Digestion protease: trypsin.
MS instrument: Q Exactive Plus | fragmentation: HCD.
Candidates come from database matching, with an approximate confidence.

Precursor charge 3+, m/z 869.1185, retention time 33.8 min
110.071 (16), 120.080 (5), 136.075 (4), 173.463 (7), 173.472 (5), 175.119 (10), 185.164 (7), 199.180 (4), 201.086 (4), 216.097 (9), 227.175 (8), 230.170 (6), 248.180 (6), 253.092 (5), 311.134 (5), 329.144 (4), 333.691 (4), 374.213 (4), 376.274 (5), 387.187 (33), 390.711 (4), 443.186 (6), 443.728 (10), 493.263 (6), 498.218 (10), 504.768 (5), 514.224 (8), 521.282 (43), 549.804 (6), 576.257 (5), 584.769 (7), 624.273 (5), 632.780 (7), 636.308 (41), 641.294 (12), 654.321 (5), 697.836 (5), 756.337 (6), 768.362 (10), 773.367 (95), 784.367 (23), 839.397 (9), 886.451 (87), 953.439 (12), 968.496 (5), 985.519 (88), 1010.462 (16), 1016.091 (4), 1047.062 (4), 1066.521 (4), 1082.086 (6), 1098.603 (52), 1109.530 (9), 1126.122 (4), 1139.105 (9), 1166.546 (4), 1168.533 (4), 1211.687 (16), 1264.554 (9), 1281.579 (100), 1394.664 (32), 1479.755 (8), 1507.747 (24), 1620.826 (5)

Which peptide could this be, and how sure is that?
* (ac)-ASQNANRPEVGDILIVIHDFQAR	near certain, 99%

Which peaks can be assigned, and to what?
175.119 y1 +R, 374.213 y3 +QA, 521.282 y4 +F, 636.308 y5 +D, 773.367 y6 +H, 387.187 y6^2, 886.451 y7 +I, 443.728 y7^2, 985.519 y8 +V, 493.263 y8^2, 1098.603 y9 +I, 549.804 y9^2, 1211.687 y10 +L, 1082.086 y19^2, 1139.105 y20^2 +N, 201.086 b2 +(ac)-AS, 329.144 b3 +Q, 443.186 b4 +N, 514.224 b5 +A, 784.367 b7 +NR, 1010.462 b9 +PE, 1109.530 b10 +V, 1166.546 b11 +G, 1281.579 b12 +D, 641.294 b12^2, 1394.664 b13 +I, 697.836 b13^2, 1507.747 b14 +L, 1620.826 b15 +I, 756.337 y6-NH3, 968.496 y8-NH3, 311.134 b3-H2O, 1264.554 b12-NH3, 632.780 b12-NH3^2, 1479.755 a14, 199.180 IL-CO internal, 216.097 SQ internal, 227.175 IL internal, 253.092 HD internal, 498.218 PEVGD internal, 110.071 immonium H, 120.080 immonium F

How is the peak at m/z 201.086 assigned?
The ion observed at m/z 201.086 is b2. It represents the first 2 residues (AS), charge 1+.

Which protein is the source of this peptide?
Uncharacterized protein (CTHT_0052600, G0SDQ3, Chaetomium thermophilum), residues 2 to 24.